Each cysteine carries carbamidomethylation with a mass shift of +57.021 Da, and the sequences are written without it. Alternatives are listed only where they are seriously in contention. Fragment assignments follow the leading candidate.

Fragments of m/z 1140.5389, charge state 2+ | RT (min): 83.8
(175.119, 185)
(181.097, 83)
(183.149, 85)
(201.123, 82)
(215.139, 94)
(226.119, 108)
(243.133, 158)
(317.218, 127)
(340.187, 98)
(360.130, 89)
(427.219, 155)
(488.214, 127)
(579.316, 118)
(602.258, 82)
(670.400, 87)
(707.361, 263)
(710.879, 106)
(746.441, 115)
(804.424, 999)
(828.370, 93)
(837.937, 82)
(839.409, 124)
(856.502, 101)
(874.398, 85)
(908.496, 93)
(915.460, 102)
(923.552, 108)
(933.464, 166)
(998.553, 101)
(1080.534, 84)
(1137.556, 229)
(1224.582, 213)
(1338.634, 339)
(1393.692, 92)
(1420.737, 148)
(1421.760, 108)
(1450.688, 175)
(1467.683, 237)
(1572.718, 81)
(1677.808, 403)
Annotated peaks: 317.218 y3 +GLK | 579.316 y5 +FD | 804.424 y8 +PGA | 933.464 y9 +E | 1080.534 y10 +F | 1137.556 y11 +G | 1224.582 y12 +S | 1338.634 y13 +N | 1467.683 y14 +E | 1677.808 y16 +PL | 839.409 y16^2+ | 243.133 b2 +IE | 488.214 b5 +MGG | 602.258 b6 +N | 915.460 y9-H2O | 215.139 a2 | 226.119 internal PGA | 340.187 internal PLE | 360.130 internal MGGN
Sequences that fit:
1. IEMGGNPLENSGFEPGAFDGLK with an M+1 precursor, probability 90%
Intensity explained: 62%
Protein match: Biglycan (BGN, P21810)
Residues: 188-209
Order taken from the database: I1-E2, M3-G5, P7-L8, P15-A17, F18-D19, G20-K22

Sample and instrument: The sample derives from Homo sapiens. The sample: material: lung tissue; clinical group: lung adenocarcinoma tumor; method: nanoLC-MS/MS, Q Exactive Plus, data-dependent, label-free. Peptide fragmentation: HCD.